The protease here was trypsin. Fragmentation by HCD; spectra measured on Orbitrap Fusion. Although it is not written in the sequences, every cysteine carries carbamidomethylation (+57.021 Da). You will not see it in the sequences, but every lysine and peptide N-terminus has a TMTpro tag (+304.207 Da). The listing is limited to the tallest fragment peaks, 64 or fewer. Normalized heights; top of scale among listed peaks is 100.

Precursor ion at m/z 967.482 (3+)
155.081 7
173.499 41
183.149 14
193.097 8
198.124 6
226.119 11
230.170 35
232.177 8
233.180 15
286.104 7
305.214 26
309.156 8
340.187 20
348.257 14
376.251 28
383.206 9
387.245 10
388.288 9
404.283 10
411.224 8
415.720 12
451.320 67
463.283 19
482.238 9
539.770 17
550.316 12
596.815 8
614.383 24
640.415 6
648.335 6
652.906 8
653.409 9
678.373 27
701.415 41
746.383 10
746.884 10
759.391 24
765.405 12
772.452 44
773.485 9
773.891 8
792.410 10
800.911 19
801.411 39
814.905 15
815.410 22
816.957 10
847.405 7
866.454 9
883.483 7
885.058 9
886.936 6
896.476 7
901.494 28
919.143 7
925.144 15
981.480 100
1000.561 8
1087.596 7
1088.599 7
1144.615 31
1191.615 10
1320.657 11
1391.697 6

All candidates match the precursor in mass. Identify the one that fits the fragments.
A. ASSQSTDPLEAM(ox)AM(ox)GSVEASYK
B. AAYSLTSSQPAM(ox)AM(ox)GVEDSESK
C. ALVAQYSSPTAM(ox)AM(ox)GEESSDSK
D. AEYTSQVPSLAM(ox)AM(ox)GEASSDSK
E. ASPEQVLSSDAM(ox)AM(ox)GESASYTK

Option: A; peptide: ASSQSTDPLEAM(ox)AM(ox)GSVEASYK. b and y ions matched to peaks: 18 for A, 2 for B, 2 for C, 2 for D and 3 for E.

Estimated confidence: high
Assignments:
| m/z | ion |
|---|---|
| 981.480 | b7 |
| 451.320 | y1 |
| 772.452 | y4 |
| 701.415 | y3 |
| 1144.615 | y8 |
| 376.251 | b1 |
| 901.494 | y5 |
| 678.373 | b4 |
| 305.214 | whole tag |
| 614.383 | y2 |
| 340.187 | int PLE |
| 463.283 | b2 |
| 348.257 | a1 |
| 550.316 | b3 |
| 765.405 | b5 |
| 1320.657 | b10 |
| 1191.615 | b9 |
| 866.454 | b6 |
| 1000.561 | y6 |
| 411.224 | int PLEA |
| 883.483 | y5-H2O |
| 1088.599 | y7 iso1 |
| 1087.596 | y7 |
| 1391.697 | b11 |